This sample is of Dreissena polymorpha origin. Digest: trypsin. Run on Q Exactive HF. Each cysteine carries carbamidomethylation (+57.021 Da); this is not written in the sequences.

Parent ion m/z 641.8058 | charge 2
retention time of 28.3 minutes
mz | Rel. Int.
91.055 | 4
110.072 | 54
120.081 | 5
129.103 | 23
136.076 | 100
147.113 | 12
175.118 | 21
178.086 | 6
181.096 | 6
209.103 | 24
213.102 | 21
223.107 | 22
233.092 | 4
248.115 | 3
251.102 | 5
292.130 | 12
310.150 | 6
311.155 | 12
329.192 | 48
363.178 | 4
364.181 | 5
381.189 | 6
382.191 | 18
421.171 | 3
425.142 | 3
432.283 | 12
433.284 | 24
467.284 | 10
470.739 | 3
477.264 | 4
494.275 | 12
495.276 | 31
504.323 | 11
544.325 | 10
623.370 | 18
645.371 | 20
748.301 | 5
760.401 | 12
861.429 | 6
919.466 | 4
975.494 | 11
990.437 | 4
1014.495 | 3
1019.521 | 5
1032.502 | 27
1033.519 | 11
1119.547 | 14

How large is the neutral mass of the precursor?
Mass (neutral) 1281.597 Da, computed as (m/z − 1.00728) × 2.

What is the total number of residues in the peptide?
Length: 13 residues.

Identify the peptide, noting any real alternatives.
YSGGGTDTANALR [99%]

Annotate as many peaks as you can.
136.076 [imm(Y)], 1032.502 [y11], 223.107 [a2], 175.118 [y1], 645.371 [y6], 1119.547 [y12], 760.401 [y7], 975.494 [y10], 544.325 [y5], 861.429 [y8], 251.102 [b2], 233.092 [b2-H2O], 1014.495 [y11-H2O]

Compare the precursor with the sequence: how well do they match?
From the calculated m/z, 641.8047, an error of +1.6 ppm follows.